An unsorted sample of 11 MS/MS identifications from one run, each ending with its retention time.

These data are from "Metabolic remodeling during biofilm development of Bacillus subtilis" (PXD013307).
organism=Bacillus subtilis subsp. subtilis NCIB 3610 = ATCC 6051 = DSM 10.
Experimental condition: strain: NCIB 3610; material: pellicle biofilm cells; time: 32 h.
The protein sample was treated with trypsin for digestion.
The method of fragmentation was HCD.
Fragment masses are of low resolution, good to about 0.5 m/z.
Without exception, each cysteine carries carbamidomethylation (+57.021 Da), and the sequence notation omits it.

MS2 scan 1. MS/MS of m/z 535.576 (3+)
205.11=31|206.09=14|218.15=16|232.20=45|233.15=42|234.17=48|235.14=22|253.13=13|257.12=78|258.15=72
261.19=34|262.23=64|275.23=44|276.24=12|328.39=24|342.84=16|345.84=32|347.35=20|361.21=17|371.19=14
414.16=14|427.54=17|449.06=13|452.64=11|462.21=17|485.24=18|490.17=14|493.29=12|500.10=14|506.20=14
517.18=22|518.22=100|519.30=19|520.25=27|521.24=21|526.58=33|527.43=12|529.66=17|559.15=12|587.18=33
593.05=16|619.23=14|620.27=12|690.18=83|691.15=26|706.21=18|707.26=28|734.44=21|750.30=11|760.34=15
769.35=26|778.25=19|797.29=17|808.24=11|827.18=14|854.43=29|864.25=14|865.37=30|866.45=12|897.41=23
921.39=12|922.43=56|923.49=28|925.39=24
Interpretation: HPDDVTLHPMDDGR [firm]
Explained peaks:
y6	690.18
y2	232.20
y6 2+	345.84
y6 isotope	691.15
y13 2+	734.44
y3	347.35
b7	778.25
y4	462.21
prec-H2O 3+	529.66
y5	593.05
y7 2+	414.16
y7	827.18
Elution time: 24.1 minutes

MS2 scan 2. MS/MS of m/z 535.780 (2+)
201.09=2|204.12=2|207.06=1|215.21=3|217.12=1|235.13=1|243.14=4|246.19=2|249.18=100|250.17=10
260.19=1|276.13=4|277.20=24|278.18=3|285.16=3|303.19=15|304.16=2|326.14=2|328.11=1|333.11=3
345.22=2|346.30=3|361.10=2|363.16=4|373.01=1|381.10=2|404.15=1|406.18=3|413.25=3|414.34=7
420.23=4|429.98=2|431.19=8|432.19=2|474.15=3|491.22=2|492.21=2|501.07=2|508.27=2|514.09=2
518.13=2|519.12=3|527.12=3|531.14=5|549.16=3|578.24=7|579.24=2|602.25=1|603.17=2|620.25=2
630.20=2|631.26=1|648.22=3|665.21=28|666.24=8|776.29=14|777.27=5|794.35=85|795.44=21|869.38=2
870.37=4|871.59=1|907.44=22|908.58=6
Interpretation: YLESFQGVK [firm]
Explained peaks:
a2	249.18
y7	794.35
y6	665.21
b2	277.20
y8	907.44
y7 isotope	795.44
y3	303.19
y7-H2O	776.29
y4	431.19
y6 isotope	666.24
y5	578.24
y8 isotope	908.58
b3	406.18
y4-H2O	413.25
y6-NH3	648.22
y6 2+	333.11
y3-H2O	285.16
y2	246.19
y5 isotope	579.24
y4 isotope	432.19
Elution time: 32.4 minutes

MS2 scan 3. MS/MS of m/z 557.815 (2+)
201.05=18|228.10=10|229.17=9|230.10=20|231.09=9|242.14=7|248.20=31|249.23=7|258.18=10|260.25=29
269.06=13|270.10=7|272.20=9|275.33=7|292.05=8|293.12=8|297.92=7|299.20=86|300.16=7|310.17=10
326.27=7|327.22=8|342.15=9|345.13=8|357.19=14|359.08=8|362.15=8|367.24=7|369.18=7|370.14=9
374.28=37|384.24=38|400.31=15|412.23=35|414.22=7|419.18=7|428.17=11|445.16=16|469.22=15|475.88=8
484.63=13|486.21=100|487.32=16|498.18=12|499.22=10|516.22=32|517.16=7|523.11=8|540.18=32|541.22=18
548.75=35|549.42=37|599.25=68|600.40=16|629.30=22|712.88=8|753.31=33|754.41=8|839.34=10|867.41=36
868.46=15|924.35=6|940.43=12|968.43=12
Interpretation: RLTDLPGNTK [firm]
Explained peaks:
b4	486.21
b5	599.25
b8	867.41
prec-H2O 2+	548.75
b7	753.31
y5	516.22
y2	248.20
y6	629.30
y2-H2O	230.10
b5 isotope	600.40
b4 isotope	487.32
b4-NH3	469.22
b8 isotope	868.46
y5-H2O	498.18
y9-H2O or a9	940.43
b9	968.43
y3	362.15
y3-NH3	345.13
b7 isotope	754.41
y8-H2O 2+	414.22
y4	419.18
a2	242.14
b2	270.10
y5 isotope	517.16
Elution time: 22.3 minutes

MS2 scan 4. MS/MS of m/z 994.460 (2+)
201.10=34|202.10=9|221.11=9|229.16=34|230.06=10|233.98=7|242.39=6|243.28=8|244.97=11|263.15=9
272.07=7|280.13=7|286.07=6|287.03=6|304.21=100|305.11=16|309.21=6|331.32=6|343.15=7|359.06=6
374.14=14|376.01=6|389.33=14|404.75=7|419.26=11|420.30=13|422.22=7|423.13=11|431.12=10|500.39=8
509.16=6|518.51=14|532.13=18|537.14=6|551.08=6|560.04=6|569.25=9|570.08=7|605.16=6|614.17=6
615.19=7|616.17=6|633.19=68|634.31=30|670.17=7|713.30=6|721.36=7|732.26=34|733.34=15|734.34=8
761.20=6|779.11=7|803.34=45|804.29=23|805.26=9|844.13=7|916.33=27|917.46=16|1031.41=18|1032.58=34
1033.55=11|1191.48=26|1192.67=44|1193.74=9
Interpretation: EVYGSNFCDIAVTLDER [firm]
Explained peaks:
y2	304.21
y5	633.19
y7	803.34
a2	201.10
b2	229.16
y6	732.26
y5 isotope	634.31
y8	916.33
y10	1191.48
y7 isotope	804.29
y9	1031.41
y4	532.13
y8 isotope	917.46
y6 isotope	733.34
b3-H2O	374.14
y3	419.26
b4-H2O	431.12
b7-H2O	779.11
y5-H2O	615.19
y2-H2O	286.07
Elution time: 49.1 minutes

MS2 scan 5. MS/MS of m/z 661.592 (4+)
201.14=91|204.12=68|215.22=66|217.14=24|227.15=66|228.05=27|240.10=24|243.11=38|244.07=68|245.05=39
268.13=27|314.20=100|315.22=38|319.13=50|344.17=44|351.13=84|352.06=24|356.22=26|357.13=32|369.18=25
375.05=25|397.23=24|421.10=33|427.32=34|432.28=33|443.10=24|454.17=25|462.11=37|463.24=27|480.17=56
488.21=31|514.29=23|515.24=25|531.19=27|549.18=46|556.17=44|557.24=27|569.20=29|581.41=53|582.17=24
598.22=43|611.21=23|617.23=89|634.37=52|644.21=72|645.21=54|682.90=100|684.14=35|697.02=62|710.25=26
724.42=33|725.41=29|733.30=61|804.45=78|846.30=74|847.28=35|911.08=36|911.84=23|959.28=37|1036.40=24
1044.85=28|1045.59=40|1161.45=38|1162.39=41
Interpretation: SIIIEPGITLNEMASDIYNHIDGK [firm]
Explained peaks:
b3	314.20
b2	201.14
y7	846.30
y2	204.12
y10 2+	581.41
y3	319.13
y10	1161.45
y16 2+	911.08
y7 isotope	847.28
b4	427.32
y4	432.28
y5	569.20
y19 2+	1044.85
b7	710.25
Elution time: 64.9 minutes

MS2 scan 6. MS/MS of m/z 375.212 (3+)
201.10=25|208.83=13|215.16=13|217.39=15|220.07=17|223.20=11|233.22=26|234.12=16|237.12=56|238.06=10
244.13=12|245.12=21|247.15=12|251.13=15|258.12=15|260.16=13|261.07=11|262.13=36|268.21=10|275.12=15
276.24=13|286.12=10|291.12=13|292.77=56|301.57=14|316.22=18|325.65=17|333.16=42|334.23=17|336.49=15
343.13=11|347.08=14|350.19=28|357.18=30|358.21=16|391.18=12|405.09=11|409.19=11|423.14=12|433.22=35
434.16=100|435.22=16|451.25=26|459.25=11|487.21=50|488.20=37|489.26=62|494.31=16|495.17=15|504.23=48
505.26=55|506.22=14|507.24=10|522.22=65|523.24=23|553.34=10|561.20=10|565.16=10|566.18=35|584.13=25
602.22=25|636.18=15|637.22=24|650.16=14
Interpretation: VHLTAPATASR [firm]
Explained peaks:
y4	434.16
b5	522.22
b2	237.12
y5	505.26
y3	333.16
y2	262.13
b4-H2O	433.22
b3	350.19
b4	451.25
y6	602.22
b5 isotope	523.24
y4 isotope	435.22
y5 isotope	506.22
y2-H2O or y5-H2O 2+	244.13
Elution time: 22.0 minutes

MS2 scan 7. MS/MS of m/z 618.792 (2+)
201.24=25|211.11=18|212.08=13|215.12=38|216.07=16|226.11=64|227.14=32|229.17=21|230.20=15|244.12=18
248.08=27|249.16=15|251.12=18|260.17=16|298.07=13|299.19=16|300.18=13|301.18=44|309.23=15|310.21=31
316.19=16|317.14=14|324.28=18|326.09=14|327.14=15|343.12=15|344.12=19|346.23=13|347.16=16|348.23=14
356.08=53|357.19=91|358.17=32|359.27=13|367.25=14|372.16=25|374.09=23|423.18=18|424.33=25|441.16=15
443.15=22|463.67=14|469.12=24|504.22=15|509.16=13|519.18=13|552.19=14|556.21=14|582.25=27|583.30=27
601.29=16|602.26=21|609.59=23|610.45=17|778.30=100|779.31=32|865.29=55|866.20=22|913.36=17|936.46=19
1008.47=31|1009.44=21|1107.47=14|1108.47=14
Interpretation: DANASPEEIYK [firm]
Explained peaks:
y6	778.30
y7	865.29
b3	301.18
y6 isotope	779.31
y2	310.21
b4	372.16
y7 isotope	866.20
a4	344.12
y8	936.46
y3	423.18
b5-H2O	441.16
y4	552.19
b6	556.21
Elution time: 26.2 minutes

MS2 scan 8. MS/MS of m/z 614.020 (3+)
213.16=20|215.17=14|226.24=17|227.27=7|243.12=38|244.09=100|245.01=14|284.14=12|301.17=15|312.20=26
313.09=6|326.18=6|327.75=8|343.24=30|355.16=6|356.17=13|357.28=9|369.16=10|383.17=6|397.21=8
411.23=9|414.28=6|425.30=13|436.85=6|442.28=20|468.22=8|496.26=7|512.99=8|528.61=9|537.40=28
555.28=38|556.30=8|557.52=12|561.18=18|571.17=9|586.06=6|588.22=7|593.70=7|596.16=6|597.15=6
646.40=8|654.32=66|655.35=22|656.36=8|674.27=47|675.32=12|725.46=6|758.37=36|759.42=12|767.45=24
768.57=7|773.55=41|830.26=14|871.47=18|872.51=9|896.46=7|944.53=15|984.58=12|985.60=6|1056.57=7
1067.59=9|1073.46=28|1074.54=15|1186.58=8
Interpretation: KDSTELVGNEIVLVVPK [firm]
Explained peaks:
y2 or b2	244.09
y6	654.32
b6	674.27
y5	555.28
y3	343.24
b10	1073.46
b10 2+ or y5-H2O	537.40
y7	767.45
y6 isotope	655.35
y4	442.28
b5	561.18
b9	944.53
b10 isotope	1074.54
b8	830.26
y4-NH3	425.30
b6 isotope	675.32
y10	1067.59
y6 2+	327.75
y5 isotope	556.30
b11	1186.58
y7 isotope	768.57
b11 2+	593.70
y8	896.46
b4-H2O	414.28
y3-NH3	326.18
Elution time: 47.5 minutes

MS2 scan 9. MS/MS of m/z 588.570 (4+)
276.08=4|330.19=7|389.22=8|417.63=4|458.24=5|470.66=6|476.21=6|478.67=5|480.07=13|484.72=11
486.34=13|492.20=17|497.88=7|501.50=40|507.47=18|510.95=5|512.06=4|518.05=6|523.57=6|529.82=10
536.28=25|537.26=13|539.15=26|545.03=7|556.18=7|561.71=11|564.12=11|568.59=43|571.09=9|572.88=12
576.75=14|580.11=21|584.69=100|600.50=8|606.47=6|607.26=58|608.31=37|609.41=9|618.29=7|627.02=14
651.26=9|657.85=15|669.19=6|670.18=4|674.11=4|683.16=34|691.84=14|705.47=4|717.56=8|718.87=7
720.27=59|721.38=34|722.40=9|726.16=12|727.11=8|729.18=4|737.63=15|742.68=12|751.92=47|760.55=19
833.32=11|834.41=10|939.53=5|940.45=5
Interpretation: QAM[+15.9949]KPDTIHTLEHLLAFTIR [firm]
Explained peaks:
y6	720.27
y5	607.26
y6 isotope	721.38
y4	536.28
y11 2+	657.85
b11 2+	627.02
b12 2+	691.84
y12 2+	726.16
y7 or y14 2+	833.32
y3	389.22
Elution time: 56.5 minutes

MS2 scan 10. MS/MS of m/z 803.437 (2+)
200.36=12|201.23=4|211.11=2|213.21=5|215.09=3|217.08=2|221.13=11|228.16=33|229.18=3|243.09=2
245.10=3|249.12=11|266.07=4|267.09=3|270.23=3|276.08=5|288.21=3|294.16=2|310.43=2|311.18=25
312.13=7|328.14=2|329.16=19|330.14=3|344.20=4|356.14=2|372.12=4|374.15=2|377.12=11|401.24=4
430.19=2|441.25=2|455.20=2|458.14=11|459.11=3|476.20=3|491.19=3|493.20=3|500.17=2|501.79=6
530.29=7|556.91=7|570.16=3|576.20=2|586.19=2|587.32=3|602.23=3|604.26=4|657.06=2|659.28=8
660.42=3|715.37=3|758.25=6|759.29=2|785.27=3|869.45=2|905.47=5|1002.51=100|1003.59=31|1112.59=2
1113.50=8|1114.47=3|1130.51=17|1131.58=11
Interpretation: NITFQPFVEEIIR [firm]
Explained peaks:
y8	1002.51
b2	228.16
y8 isotope	1003.59
b3-H2O	311.18
b3	329.16
y9	1130.51
b4-H2O	458.14
y9 isotope	1131.58
y9-NH3	1113.50
y5	659.28
y4	530.29
y8 2+	501.79
y7	905.47
b5	604.26
y3	401.24
y2	288.21
y2-H2O	270.23
y9-NH3 isotope	1114.47
b4	476.20
b5-NH3	587.32
y5 isotope	660.42
b2-NH3	211.11
y9-H2O	1112.59
b5-H2O	586.19
Elution time: 61.2 minutes

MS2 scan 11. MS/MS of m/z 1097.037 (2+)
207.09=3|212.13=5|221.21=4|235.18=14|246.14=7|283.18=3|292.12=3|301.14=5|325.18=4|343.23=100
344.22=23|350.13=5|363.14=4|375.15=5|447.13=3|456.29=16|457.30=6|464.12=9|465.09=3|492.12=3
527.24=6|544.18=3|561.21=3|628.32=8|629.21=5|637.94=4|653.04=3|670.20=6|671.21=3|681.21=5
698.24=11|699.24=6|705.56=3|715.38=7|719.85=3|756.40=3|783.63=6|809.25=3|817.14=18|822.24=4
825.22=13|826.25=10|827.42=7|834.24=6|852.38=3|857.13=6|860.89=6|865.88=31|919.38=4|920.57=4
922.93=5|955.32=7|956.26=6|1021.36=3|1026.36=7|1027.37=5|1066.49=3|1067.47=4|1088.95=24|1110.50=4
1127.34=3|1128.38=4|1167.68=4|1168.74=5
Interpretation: YGENPHQEATFYQTALPVK [firm]
Explained peaks:
y3	343.23
y15 2+	865.88
prec-NH3 2+	1088.95
y14 2+	817.14
y4	456.29
b6	698.24
b7	826.25
b4	464.12
y6	628.32
b8	955.32
b9	1026.36
y2	246.14
a6	670.20
y4 isotope	457.30
y5	527.24
b6 isotope	699.24
b9 isotope	1027.37
b6-NH3	681.21
b3	350.13
y3-H2O	325.18
y10	1167.68
y8	919.38
y7	756.40
b4 isotope	465.09
b5-NH3	544.18
b4-NH3	447.13
b7-NH3	809.25
b5	561.21
y9	1066.49
b10	1127.34
Elution time: 38.6 minutes